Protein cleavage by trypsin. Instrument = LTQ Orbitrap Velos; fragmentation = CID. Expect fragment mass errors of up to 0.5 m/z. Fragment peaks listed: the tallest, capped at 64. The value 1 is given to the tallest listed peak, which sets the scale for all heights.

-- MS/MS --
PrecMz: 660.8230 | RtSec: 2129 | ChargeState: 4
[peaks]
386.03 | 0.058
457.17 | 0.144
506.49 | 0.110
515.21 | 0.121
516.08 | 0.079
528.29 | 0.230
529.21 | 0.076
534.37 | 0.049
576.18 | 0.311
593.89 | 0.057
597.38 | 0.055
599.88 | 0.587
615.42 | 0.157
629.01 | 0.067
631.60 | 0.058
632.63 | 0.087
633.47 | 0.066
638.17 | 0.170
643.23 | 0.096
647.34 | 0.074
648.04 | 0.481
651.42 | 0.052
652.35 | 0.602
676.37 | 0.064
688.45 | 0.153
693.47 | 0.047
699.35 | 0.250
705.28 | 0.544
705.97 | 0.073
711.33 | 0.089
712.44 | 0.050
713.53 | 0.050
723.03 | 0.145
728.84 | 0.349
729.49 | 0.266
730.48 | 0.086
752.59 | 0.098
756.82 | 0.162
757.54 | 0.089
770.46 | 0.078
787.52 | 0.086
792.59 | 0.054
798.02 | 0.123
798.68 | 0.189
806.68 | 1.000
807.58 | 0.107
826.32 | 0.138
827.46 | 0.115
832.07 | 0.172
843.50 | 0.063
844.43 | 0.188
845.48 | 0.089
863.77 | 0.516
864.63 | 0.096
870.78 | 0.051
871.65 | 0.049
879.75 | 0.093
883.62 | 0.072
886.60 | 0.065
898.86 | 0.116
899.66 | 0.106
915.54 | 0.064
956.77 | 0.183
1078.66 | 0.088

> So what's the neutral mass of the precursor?
It comes to 2639.263 Da, via (m/z − 1.00728) × 4.

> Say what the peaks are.
457.17: y4; 528.29: y5; 615.42: y6; 729.49: y7; 844.43: y8; 915.54: y9; 515.21: y10++; 879.75: y17++; 648.04: y19+++; 1078.66: y21++; 699.35: b6; 770.46: b7; 883.62: b8; 806.68: b15++; 863.77: b16++; 576.18: b16+++; 898.86: b17++; 956.77: b18++; 638.17: b18+++; 705.28: b20+++; 832.07: b24+++; 597.38: y6-H2O; 711.33: y7-H2O; 728.84: b13++ or b21+++; 752.59: b22+++ or b7-H2O; 529.21: y5 M+1; 712.44: y7-H2O M+1; 730.48: y7 M+1; 845.48: y8 M+1

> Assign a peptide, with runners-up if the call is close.
INKEDVAISVKEEGVNADNSAAHTE
P(correct): 99%
Runners-up: none found

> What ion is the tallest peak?
The peak at m/z 806.68 belongs to b15++, i.e. the first 15 residues (INKEDVAISVKEEGV), charge 2+.